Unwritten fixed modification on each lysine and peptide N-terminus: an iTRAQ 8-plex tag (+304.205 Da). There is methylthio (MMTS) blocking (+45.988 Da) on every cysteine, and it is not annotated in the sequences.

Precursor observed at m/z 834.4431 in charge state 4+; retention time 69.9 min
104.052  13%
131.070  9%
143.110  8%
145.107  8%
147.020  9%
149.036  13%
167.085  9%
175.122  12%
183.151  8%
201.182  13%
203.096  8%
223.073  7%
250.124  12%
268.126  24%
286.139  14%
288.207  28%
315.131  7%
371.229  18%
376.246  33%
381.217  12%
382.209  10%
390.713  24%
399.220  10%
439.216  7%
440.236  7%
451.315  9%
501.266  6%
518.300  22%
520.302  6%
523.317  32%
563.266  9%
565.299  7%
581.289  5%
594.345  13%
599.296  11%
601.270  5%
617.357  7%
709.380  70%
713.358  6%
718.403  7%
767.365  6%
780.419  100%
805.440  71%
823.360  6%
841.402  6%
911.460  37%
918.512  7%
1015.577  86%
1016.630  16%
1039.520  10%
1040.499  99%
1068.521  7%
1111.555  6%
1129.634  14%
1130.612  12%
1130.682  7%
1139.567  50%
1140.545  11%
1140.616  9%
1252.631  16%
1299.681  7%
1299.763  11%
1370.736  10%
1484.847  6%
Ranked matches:
  AFADAMEVIPSTLAENAGLNPISTVTELR (confidence 99%)
Modified residues: only the fixed ones
Calculated mass: 3333.7433 Da
Error: -0.0 ppm
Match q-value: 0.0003
Source protein: T-complex protein 1 subunit delta (CCT4, P50991)
Taxon: Homo sapiens
Observed mass: 3333.743 Da
Interpreted peaks: 104.052: immonium M, 268.126: int. PST-H2O, 286.139: int. PST, 288.207: y2, 315.131: int. AEN, 376.246: b1, 382.209: int. GLNP, 399.220: int. IPST, 501.266: y4-NH3, 518.300: y4, 523.317: b2, 594.345: b3, 617.357: y5, 709.380: b4, 718.403: y6, 780.419: b5, 805.440: y7, 911.460: b6, 918.512: y8, 1015.577: y9, 1040.499: b7, 1129.634: y10, 1139.567: b8, 1252.631: b9

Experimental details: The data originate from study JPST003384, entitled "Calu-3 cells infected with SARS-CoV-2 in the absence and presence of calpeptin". Sample source (organism): Homo sapiens. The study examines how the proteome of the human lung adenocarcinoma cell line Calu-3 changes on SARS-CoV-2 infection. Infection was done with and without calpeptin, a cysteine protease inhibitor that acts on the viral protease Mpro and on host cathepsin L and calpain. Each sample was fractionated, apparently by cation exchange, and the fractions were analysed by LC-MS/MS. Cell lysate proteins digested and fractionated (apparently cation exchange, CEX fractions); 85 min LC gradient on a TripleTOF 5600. Conditions of this sample: strain: Calu-3; material: cells. The peptides result from digestion with trypsin. Spectra from TripleTOF 5600.